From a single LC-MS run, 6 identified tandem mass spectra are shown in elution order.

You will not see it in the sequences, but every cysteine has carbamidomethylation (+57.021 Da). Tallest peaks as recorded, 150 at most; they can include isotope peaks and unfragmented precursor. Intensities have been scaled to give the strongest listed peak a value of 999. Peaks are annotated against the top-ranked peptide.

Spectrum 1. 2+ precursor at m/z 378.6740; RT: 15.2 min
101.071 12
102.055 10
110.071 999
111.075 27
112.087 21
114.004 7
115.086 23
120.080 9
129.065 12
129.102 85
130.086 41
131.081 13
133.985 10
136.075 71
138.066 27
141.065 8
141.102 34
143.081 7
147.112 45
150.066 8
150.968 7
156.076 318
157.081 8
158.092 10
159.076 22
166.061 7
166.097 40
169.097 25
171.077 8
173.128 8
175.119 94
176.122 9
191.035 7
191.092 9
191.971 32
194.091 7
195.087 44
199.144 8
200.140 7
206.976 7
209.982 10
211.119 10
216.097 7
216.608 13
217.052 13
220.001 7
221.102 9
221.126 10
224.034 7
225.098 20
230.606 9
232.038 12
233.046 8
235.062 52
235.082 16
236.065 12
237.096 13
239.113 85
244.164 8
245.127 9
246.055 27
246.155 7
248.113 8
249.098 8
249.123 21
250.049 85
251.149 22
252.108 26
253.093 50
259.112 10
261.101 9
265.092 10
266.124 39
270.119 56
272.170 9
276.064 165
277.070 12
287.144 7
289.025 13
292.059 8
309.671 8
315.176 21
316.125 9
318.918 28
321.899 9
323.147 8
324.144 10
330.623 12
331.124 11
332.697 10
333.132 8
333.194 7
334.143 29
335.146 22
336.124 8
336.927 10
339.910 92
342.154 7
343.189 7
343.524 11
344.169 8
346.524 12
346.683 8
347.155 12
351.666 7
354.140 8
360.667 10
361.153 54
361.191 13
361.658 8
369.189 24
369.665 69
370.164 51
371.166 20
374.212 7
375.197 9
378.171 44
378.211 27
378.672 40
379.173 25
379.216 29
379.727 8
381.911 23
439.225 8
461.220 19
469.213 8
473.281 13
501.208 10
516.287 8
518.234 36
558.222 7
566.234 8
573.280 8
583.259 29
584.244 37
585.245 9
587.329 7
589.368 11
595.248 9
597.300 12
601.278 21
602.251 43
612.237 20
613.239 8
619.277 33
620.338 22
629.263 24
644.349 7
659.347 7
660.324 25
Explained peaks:
  156.076 y1+
  270.119 y2+
  518.234 y4+
  619.277 y5+
  239.113 b2+
  138.066 y1-H2O+
  252.108 y2-H2O+
  253.093 y2-NH3+
  354.140 y3-NH3+
  501.208 y4-NH3+
  602.251 y5-NH3+
  221.102 b2-H2O+
  583.259 b5-H2O+
  584.244 b5-NH3+
  211.119 a2+
  369.665 precursor-H2O++
  378.672 precursor++
  216.097 int TN
  221.126 int TF-CO
  249.123 int TF
  110.071 H immonium
  120.080 F immonium
  111.075 H immonium M+1
  157.081 y1+ M+1
  370.164 precursor-H2O++ M+1
  379.173 precursor++ M+1
  585.245 b5-NH3+ M+1
Putative peptide: HTFTNH
Chance of being right: 85%
Mass error: -2.2 ppm | Cleavages seen: 4 of 5 | Residues whose order the peaks leave open: F3-T4

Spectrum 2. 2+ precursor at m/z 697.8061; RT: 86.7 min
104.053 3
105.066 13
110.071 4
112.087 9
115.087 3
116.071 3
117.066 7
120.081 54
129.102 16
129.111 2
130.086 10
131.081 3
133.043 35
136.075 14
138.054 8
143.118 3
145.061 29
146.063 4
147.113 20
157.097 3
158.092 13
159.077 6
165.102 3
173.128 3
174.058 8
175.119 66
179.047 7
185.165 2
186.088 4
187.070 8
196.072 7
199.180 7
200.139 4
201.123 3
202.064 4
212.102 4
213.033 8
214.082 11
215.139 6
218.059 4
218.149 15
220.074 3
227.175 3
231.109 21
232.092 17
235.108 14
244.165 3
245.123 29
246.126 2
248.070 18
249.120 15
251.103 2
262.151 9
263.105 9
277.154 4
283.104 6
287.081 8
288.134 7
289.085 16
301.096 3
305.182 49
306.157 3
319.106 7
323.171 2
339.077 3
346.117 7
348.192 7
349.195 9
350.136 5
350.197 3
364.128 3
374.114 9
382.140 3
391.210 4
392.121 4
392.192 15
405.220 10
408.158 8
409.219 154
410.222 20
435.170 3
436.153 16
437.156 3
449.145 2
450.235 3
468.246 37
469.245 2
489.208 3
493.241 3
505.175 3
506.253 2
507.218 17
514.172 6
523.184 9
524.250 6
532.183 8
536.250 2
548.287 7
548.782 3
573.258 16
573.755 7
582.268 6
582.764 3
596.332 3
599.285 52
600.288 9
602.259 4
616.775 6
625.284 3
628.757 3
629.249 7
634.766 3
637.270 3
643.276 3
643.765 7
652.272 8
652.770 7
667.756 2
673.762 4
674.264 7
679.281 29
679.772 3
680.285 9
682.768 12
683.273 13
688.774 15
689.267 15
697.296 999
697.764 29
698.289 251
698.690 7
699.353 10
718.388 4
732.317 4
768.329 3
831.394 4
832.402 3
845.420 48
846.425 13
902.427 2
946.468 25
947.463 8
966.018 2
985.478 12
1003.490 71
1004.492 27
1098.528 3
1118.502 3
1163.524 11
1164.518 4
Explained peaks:
  147.113 y1+
  218.149 y2+
  305.182 y3+
  468.246 y4+
  599.285 y5+
  845.420 y7+
  946.468 y8+
  1003.490 y9+
  1163.524 y10+
  582.268 y10++
  145.061 b2+
  232.092 b3+
  392.121 b4+
  449.145 b5+
  129.102 y1-H2O+
  130.086 y1-NH3+
  200.139 y2-H2O+
  201.123 y2-NH3+
  450.235 y4-H2O+
  985.478 y9-H2O+
  493.241 y9-H2O++
  573.258 y10-H2O++
  616.775 y11-H2O++
  214.082 b3-H2O+
  374.114 b4-H2O+
  532.183 b6-H2O+
  117.066 a2+
  364.128 a4+
  301.096 int CGT-H2O
  319.106 int CGT
  348.192 int TFV
  382.140 int MYS
  104.053 M immonium
  120.081 F immonium
  133.043 C(cam) immonium
  136.075 Y immonium
  146.063 b2+ M+1
  469.245 y4+ M+1
  573.755 y10-H2O++ M+1
  600.288 y5+ M+1
  846.425 y7+ M+1
  1004.492 y9+ M+1
  1164.518 y10+ M+1
Putative peptide: SGSCGTFVMYSAK
Chance of being right: 99%
Mass error: -2.1 ppm | Cleavages seen: 10 of 12 | Residues whose order the peaks leave open: S1-G2, F7-V8

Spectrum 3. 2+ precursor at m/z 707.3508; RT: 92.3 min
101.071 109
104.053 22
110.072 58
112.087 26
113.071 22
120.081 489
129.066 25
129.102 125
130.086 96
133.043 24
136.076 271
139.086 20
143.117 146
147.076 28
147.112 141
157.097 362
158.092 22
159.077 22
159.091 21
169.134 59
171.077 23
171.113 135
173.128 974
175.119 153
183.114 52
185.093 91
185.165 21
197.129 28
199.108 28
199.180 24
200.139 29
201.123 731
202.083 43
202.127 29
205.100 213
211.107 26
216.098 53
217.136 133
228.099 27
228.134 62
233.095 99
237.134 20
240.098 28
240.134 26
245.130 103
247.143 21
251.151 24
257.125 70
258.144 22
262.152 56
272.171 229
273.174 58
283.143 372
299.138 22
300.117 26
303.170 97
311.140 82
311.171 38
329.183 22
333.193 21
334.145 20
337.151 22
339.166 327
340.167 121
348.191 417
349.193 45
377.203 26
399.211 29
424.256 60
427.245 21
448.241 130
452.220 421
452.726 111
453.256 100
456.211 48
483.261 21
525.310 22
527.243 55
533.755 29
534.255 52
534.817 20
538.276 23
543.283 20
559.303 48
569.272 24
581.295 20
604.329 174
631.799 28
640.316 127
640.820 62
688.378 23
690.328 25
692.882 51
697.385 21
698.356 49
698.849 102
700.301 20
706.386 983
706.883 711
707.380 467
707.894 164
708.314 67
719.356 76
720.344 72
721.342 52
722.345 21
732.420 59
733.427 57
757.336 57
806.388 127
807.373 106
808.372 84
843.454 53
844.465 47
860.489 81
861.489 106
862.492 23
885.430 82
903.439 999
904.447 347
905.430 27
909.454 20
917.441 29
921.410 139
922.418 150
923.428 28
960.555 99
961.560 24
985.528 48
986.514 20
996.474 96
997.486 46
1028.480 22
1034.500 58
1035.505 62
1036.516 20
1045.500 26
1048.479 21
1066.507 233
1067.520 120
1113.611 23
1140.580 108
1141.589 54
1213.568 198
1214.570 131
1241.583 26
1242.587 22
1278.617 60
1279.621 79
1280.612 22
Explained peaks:
  147.112 y1+
  377.203 y3+
  448.241 y4+
  604.329 y6+
  719.356 y7+
  806.388 y8+
  903.439 y9+
  452.220 y9++
  1066.507 y10+
  533.755 y10++
  1213.568 y11+
  201.123 b2+
  348.191 b3+
  129.102 y1-H2O+
  130.086 y1-NH3+
  258.144 y2-H2O+
  885.430 y9-H2O+
  183.114 b2-H2O+
  173.128 a2+
  143.117 int VA-CO
  157.097 int GV
  171.113 int VA
  185.093 int PS
  228.134 int GVA
  247.143 int VF
  283.143 int FY-CO
  300.117 int PSD
  311.140 int FY
  329.183 int GVAT
  456.211 int PSDGV
  527.243 int PSDGVA
  120.081 F immonium
  136.076 Y immonium
  202.127 b2+ M+1
  349.193 b3+ M+1
  452.726 y9++ M+1
  904.447 y9+ M+1
  1214.570 y11+ M+1
Putative peptide: TVFYPSDGVATEK
Chance of being right: 99%
Mass error: +3.3 ppm | Cleavages seen: 9 of 12 | Residues whose order the peaks leave open: T1-V2, G8-V9, T11-E12

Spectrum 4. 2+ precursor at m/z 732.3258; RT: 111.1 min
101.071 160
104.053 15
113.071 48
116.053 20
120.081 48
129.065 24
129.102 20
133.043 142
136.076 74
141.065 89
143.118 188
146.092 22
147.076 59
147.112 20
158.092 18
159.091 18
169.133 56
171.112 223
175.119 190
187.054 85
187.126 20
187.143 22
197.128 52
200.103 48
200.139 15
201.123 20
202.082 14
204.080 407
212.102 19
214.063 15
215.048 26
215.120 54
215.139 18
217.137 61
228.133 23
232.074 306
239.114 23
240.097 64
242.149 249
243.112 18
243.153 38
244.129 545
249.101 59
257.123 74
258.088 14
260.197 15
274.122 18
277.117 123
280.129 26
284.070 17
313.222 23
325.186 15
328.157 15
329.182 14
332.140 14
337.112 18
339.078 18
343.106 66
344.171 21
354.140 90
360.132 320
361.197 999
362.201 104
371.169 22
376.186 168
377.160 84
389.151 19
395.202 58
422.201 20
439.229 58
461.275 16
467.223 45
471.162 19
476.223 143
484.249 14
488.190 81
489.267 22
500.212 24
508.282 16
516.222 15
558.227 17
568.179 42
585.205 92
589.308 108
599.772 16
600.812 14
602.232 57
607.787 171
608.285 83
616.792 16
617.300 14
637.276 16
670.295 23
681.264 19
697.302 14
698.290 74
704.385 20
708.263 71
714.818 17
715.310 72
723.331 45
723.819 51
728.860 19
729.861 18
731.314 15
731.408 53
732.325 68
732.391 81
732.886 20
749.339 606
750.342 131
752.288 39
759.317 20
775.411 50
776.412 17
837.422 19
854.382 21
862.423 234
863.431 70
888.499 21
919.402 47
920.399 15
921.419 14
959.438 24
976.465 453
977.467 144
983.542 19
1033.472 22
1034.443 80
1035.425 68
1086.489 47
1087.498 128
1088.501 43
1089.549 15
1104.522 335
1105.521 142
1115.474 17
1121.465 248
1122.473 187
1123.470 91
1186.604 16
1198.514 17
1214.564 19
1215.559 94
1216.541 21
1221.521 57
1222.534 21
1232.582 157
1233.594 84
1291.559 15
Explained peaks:
  175.119 y1+
  361.197 y2+
  476.223 y3+
  589.308 y4+
  749.339 y5+
  862.423 y6+
  976.465 y7+
  1104.522 y8+
  1232.582 y9+
  616.792 y9++
  232.074 b2+
  360.132 b3+
  488.190 b4+
  602.232 b5+
  158.092 y1-NH3+
  344.171 y2-NH3+
  959.438 y7-NH3+
  1087.498 y8-NH3+
  1214.564 y9-H2O+
  1215.559 y9-NH3+
  607.787 y9-H2O++
  214.063 b2-H2O+
  343.106 b3-NH3+
  471.162 b4-NH3+
  585.205 b5-NH3+
  697.302 b6-H2O+
  698.290 b6-NH3+
  133.043 a1+
  204.080 a2+
  332.140 a3+
  723.819 precursor-NH3++
  732.325 precursor++
  200.103 int AQ
  200.139 int NI-CO
  228.133 int NI
  257.123 int QQ
  274.122 int IC
  371.169 int QQN
  389.151 int CLD
  484.249 int QQNI
  516.222 int QNIC
  101.071 Q immonium
  159.091 W immonium
  362.201 y2+ M+1
  608.285 y9-H2O++ M+1
  617.300 y9++ M+1
  750.342 y5+ M+1
  863.431 y6+ M+1
  977.467 y7+ M+1
  1088.501 y8-NH3+ M+1
  1105.521 y8+ M+1
  1233.594 y9+ M+1
Putative peptide: CAQQNICLDWR
Chance of being right: 99%
Mass error: -5.1 ppm | Cleavages seen: 9 of 10 | Residues whose order the peaks leave open: C1-A2

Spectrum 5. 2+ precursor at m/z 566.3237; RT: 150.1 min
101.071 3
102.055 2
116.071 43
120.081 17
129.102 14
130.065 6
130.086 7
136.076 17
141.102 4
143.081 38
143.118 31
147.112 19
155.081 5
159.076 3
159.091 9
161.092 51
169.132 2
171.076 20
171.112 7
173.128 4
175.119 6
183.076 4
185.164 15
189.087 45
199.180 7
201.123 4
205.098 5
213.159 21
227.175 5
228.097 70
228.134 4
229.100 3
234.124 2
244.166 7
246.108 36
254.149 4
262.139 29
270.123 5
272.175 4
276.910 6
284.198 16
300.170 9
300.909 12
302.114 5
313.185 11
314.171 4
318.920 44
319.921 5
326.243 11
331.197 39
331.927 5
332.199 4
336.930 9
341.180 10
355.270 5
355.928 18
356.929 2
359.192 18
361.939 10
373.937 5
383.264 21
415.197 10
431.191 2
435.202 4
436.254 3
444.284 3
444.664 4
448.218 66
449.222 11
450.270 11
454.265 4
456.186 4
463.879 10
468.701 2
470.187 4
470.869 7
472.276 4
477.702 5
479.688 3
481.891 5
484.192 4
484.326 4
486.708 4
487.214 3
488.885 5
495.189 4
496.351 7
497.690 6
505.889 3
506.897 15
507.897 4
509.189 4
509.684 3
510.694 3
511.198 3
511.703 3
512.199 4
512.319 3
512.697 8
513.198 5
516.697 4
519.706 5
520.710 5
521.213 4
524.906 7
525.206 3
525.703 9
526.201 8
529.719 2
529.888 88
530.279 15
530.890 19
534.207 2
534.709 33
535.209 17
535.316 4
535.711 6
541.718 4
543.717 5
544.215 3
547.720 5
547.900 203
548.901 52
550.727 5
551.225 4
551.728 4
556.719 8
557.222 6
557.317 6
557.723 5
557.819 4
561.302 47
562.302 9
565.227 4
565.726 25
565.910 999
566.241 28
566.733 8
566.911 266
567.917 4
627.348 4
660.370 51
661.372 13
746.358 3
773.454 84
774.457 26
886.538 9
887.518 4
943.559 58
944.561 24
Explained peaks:
  147.112 y1+
  262.139 y2+
  448.218 y3+
  561.302 y4+
  660.370 y5+
  773.454 y6+
  886.538 y7+
  943.559 y8+
  189.087 b2+
  246.108 b3+
  359.192 b4+
  472.276 b5+
  129.102 y1-H2O+
  130.086 y1-NH3+
  431.191 y3-NH3+
  171.076 b2-H2O+
  228.097 b3-H2O+
  341.180 b4-H2O+
  454.265 b5-H2O+
  161.092 a2+
  331.197 a4+
  444.284 a5+
  557.317 precursor-H2O++
  284.198 int GII
  326.243 int IIV
  383.264 int GIIV
  415.197 int IWD
  512.319 int IVIW
  159.091 W immonium
  229.100 b3-H2O+ M+1
  332.199 a4+ M+1
  449.222 y3+ M+1
  557.819 precursor-H2O++ M+1
  562.302 y4+ M+1
  661.372 y5+ M+1
  774.457 y6+ M+1
  944.561 y8+ M+1
Putative peptide: STGIIVIWDK
Chance of being right: 99%
Mass error: -0.6 ppm | Cleavages seen: 8 of 9 | Residues whose order the peaks leave open: S1-T2

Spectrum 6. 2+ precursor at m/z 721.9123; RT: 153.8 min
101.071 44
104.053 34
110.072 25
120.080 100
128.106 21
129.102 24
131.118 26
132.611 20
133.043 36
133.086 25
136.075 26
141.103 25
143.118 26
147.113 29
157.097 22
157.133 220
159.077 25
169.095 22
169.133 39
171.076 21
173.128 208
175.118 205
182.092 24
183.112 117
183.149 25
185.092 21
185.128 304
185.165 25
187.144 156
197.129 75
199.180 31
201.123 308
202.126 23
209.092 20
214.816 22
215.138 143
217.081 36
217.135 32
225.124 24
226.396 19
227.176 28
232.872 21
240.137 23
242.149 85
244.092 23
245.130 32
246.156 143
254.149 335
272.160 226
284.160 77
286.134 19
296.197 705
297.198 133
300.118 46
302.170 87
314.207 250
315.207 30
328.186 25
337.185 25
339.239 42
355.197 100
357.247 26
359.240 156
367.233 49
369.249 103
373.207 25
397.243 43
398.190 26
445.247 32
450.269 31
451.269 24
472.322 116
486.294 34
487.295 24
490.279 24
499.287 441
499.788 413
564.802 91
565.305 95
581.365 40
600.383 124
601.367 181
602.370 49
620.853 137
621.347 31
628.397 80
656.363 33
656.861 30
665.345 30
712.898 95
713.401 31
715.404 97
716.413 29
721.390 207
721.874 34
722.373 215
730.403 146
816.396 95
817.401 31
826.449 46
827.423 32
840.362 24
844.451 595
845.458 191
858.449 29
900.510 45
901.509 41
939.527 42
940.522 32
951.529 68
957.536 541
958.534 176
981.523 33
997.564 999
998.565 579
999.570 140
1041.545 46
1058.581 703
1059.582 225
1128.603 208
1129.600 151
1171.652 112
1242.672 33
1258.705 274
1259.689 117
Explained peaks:
  175.118 y1+
  246.156 y2+
  359.240 y3+
  472.322 y4+
  601.367 y5+
  730.403 y6+
  844.451 y7+
  957.536 y8+
  1058.581 y9+
  1258.705 y11+
  185.128 b2+
  272.160 b3+
  486.294 b5+
  827.423 y7-NH3+
  939.527 y8-H2O+
  620.853 y11-H2O++
  656.363 y12-H2O++
  254.149 b3-H2O+
  367.233 b4-H2O+
  581.365 b6-H2O+
  157.133 a2+
  159.077 int AS
  173.128 int SL-CO
  183.112 int SL-H2O
  187.144 int LT-CO
  197.129 int LT-H2O
  199.180 int IL-CO
  201.123 int SL
  215.138 int LT
  227.176 int IL
  244.092 int NE
  284.160 int SLT-H2O
  302.170 int SLT
  373.207 int ASLT
  202.126 int SL M+1
  602.370 y5+ M+1
  656.861 y12-H2O++ M+1
  845.458 y7+ M+1
  940.522 y8-H2O+ M+1
  958.534 y8+ M+1
  1059.582 y9+ M+1
Putative peptide: IASLTLNEEILAR
Chance of being right: 99%
Mass error: -2.8 ppm | Cleavages seen: 11 of 12 | Residues whose order the peaks leave open: I1-A2

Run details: The biological material was derived from Homo sapiens. The sample: material: colorectal tissue, microdissected cells (FFPE); clinical group: normal mucosa. MS2 fragmentation method: HCD.